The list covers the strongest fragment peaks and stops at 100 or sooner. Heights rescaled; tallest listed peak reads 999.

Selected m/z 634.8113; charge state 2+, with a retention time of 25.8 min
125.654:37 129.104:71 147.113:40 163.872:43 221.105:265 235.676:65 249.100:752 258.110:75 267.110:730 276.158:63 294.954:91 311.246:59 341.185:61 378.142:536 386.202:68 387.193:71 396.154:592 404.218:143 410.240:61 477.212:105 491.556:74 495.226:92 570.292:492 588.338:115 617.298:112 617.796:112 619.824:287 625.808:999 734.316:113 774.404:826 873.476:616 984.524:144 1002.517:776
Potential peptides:
#1 Q[+0.9840]HEVGEAIQEK [99%]
PTMs: deamidation on Q1; Elemental formula: C53H85N15O21; Monoisotopic mass: 1267.6044 Da; Backbone bonds with an ion: 8 of 10; Protein: Aldo-keto reductase family 1 member B15 (AKR1B15, C9JRZ8); Position in protein: 52-62; Protein's organism: Homo sapiens; Observed mass: 1267.608 Da; Order not shown by the fragments: G5-E6, A7-I8
Peak annotations:
- 625.808: prec-H2O²⁺
- 774.404: y7
- 1002.517: y9
- 249.100: b2-H2O
- 267.110: b2
- 873.476: y8
- 396.154: b3
- 378.142: b3-H2O
- 570.292: y10²⁺
- 404.218: y3
- 588.338: y5
- 734.316: b7-H2O
- 477.212: b4-H2O
- 495.226: b4
- 258.110: int. QE
- 387.193: y3-NH3
- 129.104: y1-H2O
- 386.202: y3-H2O
- 276.158: y2
- 147.113: y1

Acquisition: Organism(s): Homo sapiens. The spectra were recorded with HCD fragmentation.